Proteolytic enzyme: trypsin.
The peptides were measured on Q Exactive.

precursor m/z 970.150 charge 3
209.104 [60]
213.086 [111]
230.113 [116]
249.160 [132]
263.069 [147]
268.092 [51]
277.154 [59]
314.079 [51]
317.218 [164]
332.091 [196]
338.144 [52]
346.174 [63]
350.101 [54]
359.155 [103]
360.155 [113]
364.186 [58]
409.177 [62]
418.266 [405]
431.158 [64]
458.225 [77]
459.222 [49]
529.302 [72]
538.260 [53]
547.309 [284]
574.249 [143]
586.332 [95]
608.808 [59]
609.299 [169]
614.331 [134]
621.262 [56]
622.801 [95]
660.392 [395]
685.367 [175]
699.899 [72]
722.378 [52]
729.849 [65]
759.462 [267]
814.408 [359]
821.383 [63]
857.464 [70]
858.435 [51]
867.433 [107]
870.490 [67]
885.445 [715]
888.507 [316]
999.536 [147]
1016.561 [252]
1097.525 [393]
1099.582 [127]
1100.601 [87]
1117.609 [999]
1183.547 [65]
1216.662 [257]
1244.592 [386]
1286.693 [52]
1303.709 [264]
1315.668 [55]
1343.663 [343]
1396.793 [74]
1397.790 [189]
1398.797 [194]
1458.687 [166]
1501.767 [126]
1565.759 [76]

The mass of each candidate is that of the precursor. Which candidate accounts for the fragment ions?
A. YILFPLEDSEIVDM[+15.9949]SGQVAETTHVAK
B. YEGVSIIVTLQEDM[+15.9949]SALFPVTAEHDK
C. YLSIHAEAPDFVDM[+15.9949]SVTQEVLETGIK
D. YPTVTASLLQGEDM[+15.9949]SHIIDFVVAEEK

Choice C (YLSIHAEAPDFVDM[+15.9949]SVTQEVLETGIK).

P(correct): 0.99
Annotation:
m/z 209.104: HA internal
m/z 213.086: PD internal
m/z 230.113: TQ internal
m/z 249.160: a2
m/z 263.069: DM[+15.9949] internal
m/z 277.154: b2
m/z 317.218: y3
m/z 332.091: DM[+15.9949]S-H2O internal
m/z 338.144: HAE internal
m/z 346.174: b3-H2O
m/z 350.101: DM[+15.9949]S internal
m/z 359.155: TQE internal
m/z 360.155: PDF internal
m/z 364.186: b3
m/z 418.266: y4
m/z 458.225: VTQE internal
m/z 459.222: PDFV internal
m/z 529.302: y5-H2O
m/z 547.309: y5
m/z 574.249: PDFVD internal
m/z 586.332: a5
m/z 614.331: b5
m/z 622.801: b11++
m/z 660.392: y6
m/z 685.367: b6
m/z 729.849: b13++
m/z 759.462: y7
m/z 814.408: b7
m/z 867.433: b8-H2O
m/z 870.490: y8-H2O
m/z 885.445: b8
m/z 888.507: y8
m/z 999.536: y9-NH3
m/z 1016.561: y9
m/z 1097.525: b10
m/z 1117.609: y10
m/z 1244.592: b11
m/z 1286.693: y12-NH3
m/z 1303.709: y12
m/z 1315.668: a12
m/z 1343.663: b12
m/z 1458.687: b13
m/z 1501.767: y14-CH4SO
m/z 1565.759: y14